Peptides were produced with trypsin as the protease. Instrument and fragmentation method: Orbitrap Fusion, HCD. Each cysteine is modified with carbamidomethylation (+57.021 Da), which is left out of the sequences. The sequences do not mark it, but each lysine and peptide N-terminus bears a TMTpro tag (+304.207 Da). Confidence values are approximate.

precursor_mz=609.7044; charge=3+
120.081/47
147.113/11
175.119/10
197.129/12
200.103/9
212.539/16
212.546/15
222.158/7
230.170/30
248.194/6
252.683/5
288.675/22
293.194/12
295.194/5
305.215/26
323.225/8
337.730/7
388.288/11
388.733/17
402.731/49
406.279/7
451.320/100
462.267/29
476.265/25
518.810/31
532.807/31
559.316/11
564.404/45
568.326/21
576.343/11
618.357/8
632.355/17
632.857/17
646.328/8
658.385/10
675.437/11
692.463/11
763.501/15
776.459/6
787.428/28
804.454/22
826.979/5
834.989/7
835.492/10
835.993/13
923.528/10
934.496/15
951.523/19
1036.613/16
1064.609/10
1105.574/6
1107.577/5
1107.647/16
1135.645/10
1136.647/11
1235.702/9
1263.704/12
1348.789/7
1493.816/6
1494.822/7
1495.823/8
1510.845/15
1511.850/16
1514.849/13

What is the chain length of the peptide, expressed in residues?
10 residues in total.

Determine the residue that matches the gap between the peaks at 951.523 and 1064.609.
Difference 113.086, in line with leucine or isoleucine (L/I) (residue mass 113.084).

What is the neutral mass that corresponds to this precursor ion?
Computed: 1826.091 Da. Method: (m/z − 1.00728) × 3.

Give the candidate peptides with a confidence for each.
RDVEFLAQLK
Probability: 0.99

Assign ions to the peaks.
451.320 = y1 | 402.731 = b4^2 | 120.081 = imm. F | 564.404 = y2 | 532.807 = b6^2 | 787.428 = b4-17 | 305.215 = cleaved tag | 476.265 = b5^2 | 804.454 = b4 | 288.675 = b2^2 | 568.326 = b7^2 | 951.523 = b5 | 632.857 = b8^2+i | 632.355 = b8^2 | 1036.613 = a6 | 1107.647 = a7 | 934.496 = b5-17 | 763.501 = y4 | 1263.704 = b8 | 559.316 = b2-17 | 692.463 = y3 | 675.437 = y3-17 | 1136.647 = b7+i | 576.343 = b2 | 658.385 = b3-17 | 1135.645 = b7 | 923.528 = a5 | 1064.609 = b6 | 200.103 = internal AQ | 1235.702 = a8 | 1348.789 = y9-18 | 776.459 = a4

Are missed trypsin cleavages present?
1 missed, following R1.

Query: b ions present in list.
b2, b4, b5, b6, b7 and b8.

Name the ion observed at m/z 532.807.
It is b6^2 at m/z 532.807: the first 6 residues (RDVEFL), charge 2+.